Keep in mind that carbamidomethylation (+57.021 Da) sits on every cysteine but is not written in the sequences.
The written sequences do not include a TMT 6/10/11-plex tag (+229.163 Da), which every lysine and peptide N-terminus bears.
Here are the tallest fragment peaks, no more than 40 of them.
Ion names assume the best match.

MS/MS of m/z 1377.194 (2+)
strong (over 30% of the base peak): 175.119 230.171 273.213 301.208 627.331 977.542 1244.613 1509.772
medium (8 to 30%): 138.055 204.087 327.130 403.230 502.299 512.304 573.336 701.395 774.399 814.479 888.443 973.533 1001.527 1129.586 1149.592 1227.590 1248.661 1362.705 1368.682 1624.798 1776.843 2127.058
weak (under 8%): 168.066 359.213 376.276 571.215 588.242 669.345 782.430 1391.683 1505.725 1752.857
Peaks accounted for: 627.331 b4, 301.208 b1, 230.171 cleaved tag, 977.542 y8, 175.119 y1, 273.213 a1, 1509.772 y13, 1244.613 b9, 888.443 b6, 1149.592 y10, 1368.682 parent-NH3^2, 1001.527 b7, 1129.586 b8, 774.399 b5, 1624.798 y14, 701.395 y6, 403.230 y3, 573.336 y5, 1362.705 y12, 327.130 PND internal, 2127.058 y18, 1248.661 y11, 512.304 b3, 1227.590 b9-NH3, 502.299 y4, 1776.843 b14, 814.479 y7, 973.533 a7, 1505.725 b11, 1752.857 y15, 588.242 PNDFN internal, 1391.683 b10
Call: APNDFNLQDFNVGDYIQAVLDR (99%)
Formula: C120[13C]4H186N31[15N]O39
Calculated mass: 2752.3659 Da
Intensity explained: 92%
Backbone bonds with an ion: 18 of 21
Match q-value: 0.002
Taxon: Mus musculus

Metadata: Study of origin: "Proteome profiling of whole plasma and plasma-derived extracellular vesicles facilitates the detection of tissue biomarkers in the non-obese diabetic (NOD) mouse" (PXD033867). Source organism: Mus musculus. Plasma from pre-diabetic NOD mice (a type 1 diabetes model) was profiled as whole depleted plasma and as plasma-derived extracellular vesicle fractions. The aim was to test whether parallel analysis increases proteome depth and helps find tissue-enriched proteins. Recorded for this sample: strain: NOD; fraction: HiRIEF fraction 02. enzyme=trypsin. Note that the data were acquired on Q Exactive HF with HCD fragmentation.